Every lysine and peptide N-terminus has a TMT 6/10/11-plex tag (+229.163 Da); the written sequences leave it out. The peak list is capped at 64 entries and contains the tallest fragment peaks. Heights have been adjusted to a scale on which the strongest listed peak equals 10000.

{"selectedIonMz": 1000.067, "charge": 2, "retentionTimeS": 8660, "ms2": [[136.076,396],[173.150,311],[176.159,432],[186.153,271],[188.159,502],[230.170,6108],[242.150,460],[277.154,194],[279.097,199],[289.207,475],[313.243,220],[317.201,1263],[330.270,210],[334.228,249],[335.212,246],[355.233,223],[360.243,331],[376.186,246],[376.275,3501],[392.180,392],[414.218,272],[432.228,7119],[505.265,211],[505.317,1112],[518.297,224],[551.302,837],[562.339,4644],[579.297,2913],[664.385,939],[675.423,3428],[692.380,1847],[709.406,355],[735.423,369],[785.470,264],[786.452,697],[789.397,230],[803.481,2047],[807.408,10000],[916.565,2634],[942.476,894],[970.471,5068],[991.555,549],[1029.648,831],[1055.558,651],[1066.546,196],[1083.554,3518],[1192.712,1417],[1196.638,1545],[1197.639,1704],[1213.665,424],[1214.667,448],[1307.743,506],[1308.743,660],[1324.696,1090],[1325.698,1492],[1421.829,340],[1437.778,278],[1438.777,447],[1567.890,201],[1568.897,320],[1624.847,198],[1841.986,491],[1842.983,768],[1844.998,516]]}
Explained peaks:
immonium Y 136.076
whole tag 230.170
int LQ 242.150
int YI 277.154
int DY 279.097
a1+ 289.207
b1+ 317.201
int ILQ 355.233
int DFL 376.186
y1+ 376.275
int LDY 392.180
b2-H2O+ 414.218
b2+ 432.228
int LDYI 505.265
y2+ 505.317
int YILQ 518.297
a3+ 551.302
y3+ 562.339
b3+ 579.297
a4+ 664.385
y4+ 675.423
b4+ 692.380
y5-H2O+ 785.470
y5-NH3+ 786.452
b5-H2O+ 789.397
y5+ 803.481
b5+ 807.408
y6+ 916.565
a6+ 942.476
b6+ 970.471
precursor-NH3++ 991.555
y7+ 1029.648
a7+ 1055.558
b7+ 1083.554
y8+ 1192.712
b8+ 1196.638
b8+ isotope 1197.639
y9+ 1307.743
y9+ isotope 1308.743
b9+ 1324.696
b9+ isotope 1325.698
b10+ 1437.778
b10+ isotope 1438.777
y11+ 1567.890
y11+ isotope 1568.897
Candidate: SDFLDYILQLGEK (0.90)
Elemental formula: C87[13C]8H149N17[15N]2O27
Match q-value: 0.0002
Organism: Drosophila melanogaster
Neutral mass: 1998.119 Da
Order taken from the database: none

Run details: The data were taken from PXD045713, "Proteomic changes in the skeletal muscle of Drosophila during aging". The sample material stems from Drosophila melanogaster. Sample conditions: run type: fraction series; strain: w1118; material: thorax (skeletal muscle), male; mixed conditions: age 1 week and 8 weeks; fraction: 9. enzyme=trypsin. The fragmentation method was HCD, and the measurements were made on Orbitrap Fusion.